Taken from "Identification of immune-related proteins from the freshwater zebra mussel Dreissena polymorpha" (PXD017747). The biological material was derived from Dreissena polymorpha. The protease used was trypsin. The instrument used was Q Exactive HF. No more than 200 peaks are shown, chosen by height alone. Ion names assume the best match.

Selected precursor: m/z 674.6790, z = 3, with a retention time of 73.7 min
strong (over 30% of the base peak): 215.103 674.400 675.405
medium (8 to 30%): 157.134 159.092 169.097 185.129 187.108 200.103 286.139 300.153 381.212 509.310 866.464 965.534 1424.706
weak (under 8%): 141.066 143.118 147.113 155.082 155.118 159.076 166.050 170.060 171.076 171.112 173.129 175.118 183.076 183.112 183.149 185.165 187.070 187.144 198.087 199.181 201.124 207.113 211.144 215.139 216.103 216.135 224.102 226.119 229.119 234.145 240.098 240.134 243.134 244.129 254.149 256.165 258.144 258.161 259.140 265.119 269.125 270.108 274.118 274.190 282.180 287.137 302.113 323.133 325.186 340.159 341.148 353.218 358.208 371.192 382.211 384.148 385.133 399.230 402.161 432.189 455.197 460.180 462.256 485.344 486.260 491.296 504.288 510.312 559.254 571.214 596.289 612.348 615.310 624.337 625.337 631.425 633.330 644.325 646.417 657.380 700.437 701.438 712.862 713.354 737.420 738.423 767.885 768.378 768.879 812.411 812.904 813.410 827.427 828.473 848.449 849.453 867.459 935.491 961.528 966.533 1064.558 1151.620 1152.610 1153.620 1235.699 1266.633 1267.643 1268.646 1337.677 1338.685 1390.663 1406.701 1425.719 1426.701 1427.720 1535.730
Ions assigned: SA-H2O internal = 141.066, y(1) = 147.113, AL-CO internal = 157.134, SA internal = 159.076, Imm-W = 159.092, AL internal = 185.129, DA internal = 187.070, a(2) = 187.108, AQ internal = 200.103, VE-CO internal = 201.124, b(2) = 215.103, EL-CO internal = 215.139, b(2) 13C = 216.103, y(2)-H2O = 216.135, VE internal = 229.119, y(2) = 234.145, EL internal = 243.134, DK internal = 244.129, ALA internal = 256.165, a(3) = 258.144, AQS-H2O internal = 269.125, DW-CO internal = 274.118, b(3) = 286.139, AQS internal = 287.137, DW internal = 302.113, DALA internal = 371.192, y(3) = 381.212, y(3) 13C = 382.211, b(4) = 399.230, QSAD internal = 402.161, ELDK internal = 486.260, y(4)-H2O = 491.296, y(4) = 509.310, y(4) 13C = 510.312, y(5) = 624.337, y(5) 13C = 625.337, y(12)²⁺ = 712.862, y(6) = 737.420, y(6) 13C = 738.423, y(13)-H2O²⁺ = 767.885, y(13)-NH3²⁺ = 768.378, y(13)-NH3²⁺ 13C = 768.879, y(14)²⁺ = 812.411, b(15)-NH3²⁺ = 812.904, b(15)-NH3²⁺ 13C = 813.410, y(7)-H2O = 848.449, y(7)-H2O 13C = 849.453, y(7) = 866.464, y(8) = 965.534, y(8) 13C = 966.533, y(9) = 1151.620, y(10) = 1266.633, y(10) 13C = 1267.643, y(10) 13C2 = 1268.646, y(11) = 1337.677, y(11) 13C = 1338.685, y(12)-H2O = 1406.701, y(12) = 1424.706, y(12) 13C = 1425.719, y(13)-NH3 = 1535.730
Rank 1: VDALAQSADWVELDKFSK (high, 99%)
Monoisotopic mass: 2021.0106 Da
Matched intensity: 54%
Protein: Vacuolar protein sorting-associated protein 16 homolog (DPMN_074955, A0A9D4BNX6)